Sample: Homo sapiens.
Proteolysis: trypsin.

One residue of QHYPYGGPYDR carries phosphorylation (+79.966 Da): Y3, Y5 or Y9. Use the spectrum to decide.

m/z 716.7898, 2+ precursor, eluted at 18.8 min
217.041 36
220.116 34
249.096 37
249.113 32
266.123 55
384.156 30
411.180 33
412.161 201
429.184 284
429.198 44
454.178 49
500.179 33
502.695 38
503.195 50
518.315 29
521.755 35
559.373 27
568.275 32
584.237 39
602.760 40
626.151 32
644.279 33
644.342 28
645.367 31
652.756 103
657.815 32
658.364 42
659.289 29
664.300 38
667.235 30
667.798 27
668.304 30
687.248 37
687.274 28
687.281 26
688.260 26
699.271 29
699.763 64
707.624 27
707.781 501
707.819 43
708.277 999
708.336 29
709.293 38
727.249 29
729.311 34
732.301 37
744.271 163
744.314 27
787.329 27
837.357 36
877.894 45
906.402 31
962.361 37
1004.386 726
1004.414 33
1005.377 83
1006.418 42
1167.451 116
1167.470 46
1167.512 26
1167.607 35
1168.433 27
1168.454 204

With the modification on Y9 there is a fit to y5 at 687.248 and y6 at 744.271; with it on Y5 there is not. Judged by b3 at 429.184, y6 at 744.271 and y8 at 1004.386, the fit is to Y9 and not to Y3. Site = Y9; peptide = QHYPYGGPY(+79.97)DR.

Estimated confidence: secure
Labelled peaks: 708.277 precursor-NH3^2; 1004.386 y8; 707.781 precursor-H2O^2; 429.184 b3; 412.161 b3-NH3; 744.271 y6; 1167.451 y9; 652.756 y10^2; 266.123 b2; 502.695 y8^2; 249.096 b2-NH3; 687.248 y5; 411.180 b3-H2O; 668.304 precursor-H3PO4^2 13C; 727.249 y6-NH3; 667.798 precursor-H3PO4^2